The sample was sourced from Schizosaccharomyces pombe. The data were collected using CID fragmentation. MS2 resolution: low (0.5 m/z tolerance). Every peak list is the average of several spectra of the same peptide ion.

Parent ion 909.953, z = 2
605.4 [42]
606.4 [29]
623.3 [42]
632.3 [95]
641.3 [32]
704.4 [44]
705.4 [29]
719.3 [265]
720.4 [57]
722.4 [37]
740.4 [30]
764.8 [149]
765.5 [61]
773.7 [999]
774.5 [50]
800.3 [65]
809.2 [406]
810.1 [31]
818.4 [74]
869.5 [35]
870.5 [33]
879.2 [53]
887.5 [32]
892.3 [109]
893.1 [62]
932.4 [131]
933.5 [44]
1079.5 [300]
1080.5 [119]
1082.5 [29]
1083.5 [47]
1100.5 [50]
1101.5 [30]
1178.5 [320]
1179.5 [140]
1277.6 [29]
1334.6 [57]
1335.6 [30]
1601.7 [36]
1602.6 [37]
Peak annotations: 632.3 (y6) | 719.3 (y7) | 818.4 (y8) | 932.4 (y9) | 1079.5 (y10) | 1178.5 (y11) | 1277.6 (y12) | 1334.6 (y13) | 773.7 (y15^2) | 809.2 (y16^2) | 641.3 (b7) | 740.4 (b8) | 887.5 (b9) | 1100.5 (b11) | 1601.7 (b16) | 623.3 (b7-18) | 722.4 (b8-18) | 869.5 (b9-18) | 1082.5 (b11-18) | 1083.5 (b11-17) | 764.8 (y15-18^2 or y15-17^2) | 720.4 (y7 M+1) | 933.5 (y9 M+1) | 1080.5 (y10 M+1) | 1101.5 (b11 M+1) | 1179.5 (y11 M+1) | 1335.6 (y13 M+1) | 1602.6 (b16 M+1)
Best hit: TTAPNGVVFNVSGNQDAK
ID confidence: high, 99%
Mods: none | Formula: C77H123N23O28 | Matched intensity: 86% | Bond coverage: 11 of 17 | Taxon: Schizosaccharomyces pombe | Stretches of unproven order: P4-N5, G13-D16, A17-K18